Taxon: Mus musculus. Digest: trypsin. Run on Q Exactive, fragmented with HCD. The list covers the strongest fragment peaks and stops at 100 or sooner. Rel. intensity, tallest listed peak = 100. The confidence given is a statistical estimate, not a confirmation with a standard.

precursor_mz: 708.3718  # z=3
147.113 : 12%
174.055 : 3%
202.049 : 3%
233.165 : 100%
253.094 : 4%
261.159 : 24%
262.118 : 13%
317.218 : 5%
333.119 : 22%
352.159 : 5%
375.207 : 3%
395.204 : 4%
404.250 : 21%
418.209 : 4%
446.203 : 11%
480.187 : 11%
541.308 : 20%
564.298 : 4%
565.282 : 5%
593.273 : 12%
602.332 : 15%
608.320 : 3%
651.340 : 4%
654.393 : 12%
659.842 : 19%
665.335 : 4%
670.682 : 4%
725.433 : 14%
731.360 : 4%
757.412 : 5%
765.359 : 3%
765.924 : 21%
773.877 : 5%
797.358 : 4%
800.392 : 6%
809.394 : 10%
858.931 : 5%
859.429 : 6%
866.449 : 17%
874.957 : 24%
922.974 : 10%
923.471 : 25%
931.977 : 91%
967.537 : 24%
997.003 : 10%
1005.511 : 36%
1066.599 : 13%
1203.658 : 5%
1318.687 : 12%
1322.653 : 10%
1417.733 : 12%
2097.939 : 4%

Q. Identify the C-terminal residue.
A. Lysine, i.e. K.

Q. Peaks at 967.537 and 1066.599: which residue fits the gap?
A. For a gap of 99.062, the match is valine (V), with residue mass 99.068.

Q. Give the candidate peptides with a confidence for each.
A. LFNW[Dioxidation]IVDHVNQALHSAVK (0.90)

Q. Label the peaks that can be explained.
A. 147.113: y1 +K | 317.218: y3 +AV | 404.250: y4 +S | 541.308: y5 +H | 654.393: y6 +L | 725.433: y7 +A | 967.537: y9 +NQ | 1066.599: y10 +V | 1203.658: y11 +H | 602.332: y11++ | 1318.687: y12 +D | 659.842: y12++ | 765.924: y14++ +IV | 874.957: y15++ +W[Dioxidation] | 931.977: y16++ +N | 1005.511: y17++ +F | 670.682: y17+++ | 261.159: b2 +LF | 593.273: b4 +NW[Dioxidation] | 757.412: y14-NH3++ | 866.449: y15-NH3++ | 922.974: y16-H2O++ | 923.471: y16-NH3++ | 997.003: y17-NH3++ | 233.165: a2 | 253.094: int. DH | 262.118: int. FN | 333.119: int. NW[Dioxidation] | 352.159: int. VDH | 395.204: int. HSAV | 446.203: int. NW[Dioxidation]I | 480.187: int. FNW[Dioxidation]